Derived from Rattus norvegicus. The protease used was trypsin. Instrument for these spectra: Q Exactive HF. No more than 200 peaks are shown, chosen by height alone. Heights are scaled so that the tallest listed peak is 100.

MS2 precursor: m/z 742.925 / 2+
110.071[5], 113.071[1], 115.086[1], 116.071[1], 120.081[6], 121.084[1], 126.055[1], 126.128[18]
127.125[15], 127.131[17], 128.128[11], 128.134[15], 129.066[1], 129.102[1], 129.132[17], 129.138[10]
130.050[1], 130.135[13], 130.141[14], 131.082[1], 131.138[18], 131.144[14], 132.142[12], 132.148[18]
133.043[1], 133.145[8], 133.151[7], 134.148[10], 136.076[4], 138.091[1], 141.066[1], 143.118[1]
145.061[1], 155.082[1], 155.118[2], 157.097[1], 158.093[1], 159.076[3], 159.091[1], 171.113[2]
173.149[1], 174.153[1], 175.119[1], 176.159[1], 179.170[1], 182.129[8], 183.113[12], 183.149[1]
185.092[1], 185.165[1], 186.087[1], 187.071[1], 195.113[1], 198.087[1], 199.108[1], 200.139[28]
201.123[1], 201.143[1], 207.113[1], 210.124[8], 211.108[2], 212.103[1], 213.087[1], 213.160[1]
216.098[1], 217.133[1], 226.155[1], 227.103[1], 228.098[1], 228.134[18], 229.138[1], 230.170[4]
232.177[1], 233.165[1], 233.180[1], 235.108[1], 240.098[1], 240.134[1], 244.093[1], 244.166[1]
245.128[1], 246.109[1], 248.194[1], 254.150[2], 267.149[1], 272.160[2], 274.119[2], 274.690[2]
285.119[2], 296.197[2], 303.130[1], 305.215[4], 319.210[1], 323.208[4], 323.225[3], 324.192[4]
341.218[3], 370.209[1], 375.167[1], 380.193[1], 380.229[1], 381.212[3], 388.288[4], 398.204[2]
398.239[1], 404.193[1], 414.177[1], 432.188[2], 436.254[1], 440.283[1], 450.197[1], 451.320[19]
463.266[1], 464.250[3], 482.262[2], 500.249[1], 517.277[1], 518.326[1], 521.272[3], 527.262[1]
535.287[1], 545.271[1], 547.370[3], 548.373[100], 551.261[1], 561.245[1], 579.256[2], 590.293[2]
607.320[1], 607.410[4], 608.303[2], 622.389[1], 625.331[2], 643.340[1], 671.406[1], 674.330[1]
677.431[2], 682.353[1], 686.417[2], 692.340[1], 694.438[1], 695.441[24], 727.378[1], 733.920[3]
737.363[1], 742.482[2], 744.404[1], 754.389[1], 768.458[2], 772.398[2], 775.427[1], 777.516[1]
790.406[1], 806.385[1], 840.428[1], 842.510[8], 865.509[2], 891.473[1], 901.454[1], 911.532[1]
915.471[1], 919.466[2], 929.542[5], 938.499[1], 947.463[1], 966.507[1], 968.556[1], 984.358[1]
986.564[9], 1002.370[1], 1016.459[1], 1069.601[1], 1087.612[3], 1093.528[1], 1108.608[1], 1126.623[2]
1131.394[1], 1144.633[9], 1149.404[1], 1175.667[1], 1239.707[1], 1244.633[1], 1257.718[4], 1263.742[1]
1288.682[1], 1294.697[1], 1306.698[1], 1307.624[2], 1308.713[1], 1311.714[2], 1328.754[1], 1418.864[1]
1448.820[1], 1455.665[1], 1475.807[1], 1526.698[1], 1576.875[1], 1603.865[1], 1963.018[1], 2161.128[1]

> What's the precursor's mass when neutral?
Subtract 1.00728 from the m/z and multiply the result by 2: 1483.835 Da.

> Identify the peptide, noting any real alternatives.
QVIGTGSFFPK[TMTpro], high

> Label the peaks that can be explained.
120.081: F immonium; 121.084: F immonium iso1; 126.128: tag reporter; 127.125: tag reporter; 127.131: tag reporter; 128.128: tag reporter; 128.134: tag reporter; 129.132: tag reporter; 129.138: tag reporter; 130.135: tag reporter; 130.141: tag reporter; 131.082: internal GT-CO; 131.138: tag reporter; 131.144: tag reporter; 132.142: tag reporter; 132.148: tag reporter; 133.145: tag reporter; 133.151: tag reporter; 134.148: tag reporter; 141.066: internal GT-H2O; 143.118: internal IG-CO; 145.061: internal GS; 159.076: internal GT; 171.113: internal IG; 185.165: internal VI-CO; 198.087: internal GTG-H2O; 200.139: a2; 201.143: a2 iso1; 207.113: internal SF-CO; 210.124: b2-H2O; 211.108: b2-NH3; 213.160: internal VI; 216.098: internal GTG; 217.133: internal FP-CO; 228.098: internal TGS-H2O; 228.134: b2; 229.138: b2 iso1; 235.108: internal SF; 245.128: internal FP; 246.109: internal TGS; 254.150: internal IGT-H2O; 272.160: internal IGT; 303.130: internal GTGS; 305.215: whole tag; 323.208: b3-H2O; 324.192: b3-NH3; 341.218: b3; 380.229: b4-H2O; 381.212: b4-NH3; 398.239: b4; 451.320: y1; 482.262: b5-NH3; 548.373: y2; 625.331: b7-H2O; 643.340: b7; 677.431: y3-H2O; 695.441: y3; 733.920: p-H2O++; 772.398: b8-H2O; 790.406: b8; 842.510: y4; 911.532: y5-H2O; 919.466: b9-H2O; 929.542: y5; 968.556: y6-H2O; 986.564: y6; 1069.601: y7-H2O; 1087.612: y7; 1126.623: y8-H2O; 1144.633: y8; 1239.707: y9-H2O; 1257.718: y9

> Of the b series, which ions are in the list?
b2, b3, b4, b7 and b8.

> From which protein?
Four and a half LIM domains protein 1 (Fhl1, Q9WUH4), residues 134 to 144.